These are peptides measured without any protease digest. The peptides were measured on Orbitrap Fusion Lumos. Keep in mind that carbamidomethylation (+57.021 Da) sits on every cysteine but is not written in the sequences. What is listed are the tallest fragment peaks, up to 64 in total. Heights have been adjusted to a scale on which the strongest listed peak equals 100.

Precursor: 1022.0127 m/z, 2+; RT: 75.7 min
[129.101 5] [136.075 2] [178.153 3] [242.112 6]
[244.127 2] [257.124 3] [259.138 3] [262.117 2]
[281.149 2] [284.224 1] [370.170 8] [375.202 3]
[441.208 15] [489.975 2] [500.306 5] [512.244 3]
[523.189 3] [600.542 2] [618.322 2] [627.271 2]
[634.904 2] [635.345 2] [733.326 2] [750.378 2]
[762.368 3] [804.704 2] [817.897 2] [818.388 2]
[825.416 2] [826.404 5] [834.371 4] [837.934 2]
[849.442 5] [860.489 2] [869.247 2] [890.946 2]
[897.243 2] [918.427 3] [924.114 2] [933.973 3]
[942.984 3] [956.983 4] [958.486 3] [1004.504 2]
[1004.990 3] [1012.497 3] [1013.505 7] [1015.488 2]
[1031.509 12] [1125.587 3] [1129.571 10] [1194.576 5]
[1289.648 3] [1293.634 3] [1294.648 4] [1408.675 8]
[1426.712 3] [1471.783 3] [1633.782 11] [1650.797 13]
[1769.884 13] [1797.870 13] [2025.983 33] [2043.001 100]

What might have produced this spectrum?
[+42.0106]-AQQAADKYLYVDKNFIN - secure, 99%

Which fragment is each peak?
635.345 (y5) | 750.378 (y6) | 849.442 (y7) | 1012.497 (y8) | 1125.587 (y9) | 242.112 (b2) | 370.170 (b3) | 441.208 (b4) | 512.244 (b5) | 627.271 (b6) | 918.427 (b8) | 1031.509 (b9) | 1194.576 (b10) | 1293.634 (b11) | 1408.675 (b12) | 1650.797 (b14) | 1797.870 (b15) | 375.202 (y3-H2O) | 618.322 (y5-NH3) | 1633.782 (b14-NH3) | 1769.884 (a15) | 1013.505 (precursor-NH3++) | 2043.001 (precursor) | 136.075 (Y immonium) | 1294.648 (b11 isotope)

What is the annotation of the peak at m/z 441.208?
m/z 441.208 represents b4, namely the first 4 residues (AQQA), charge 1+.

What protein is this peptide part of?
Myosin-9 (MYH9, P35579, Homo sapiens), residues 2 to 18.

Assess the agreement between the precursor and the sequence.
The theoretical value, m/z 1022.0127, yields a relative error of 0.0 ppm.

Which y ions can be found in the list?
y5, y6, y7, y8 and y9.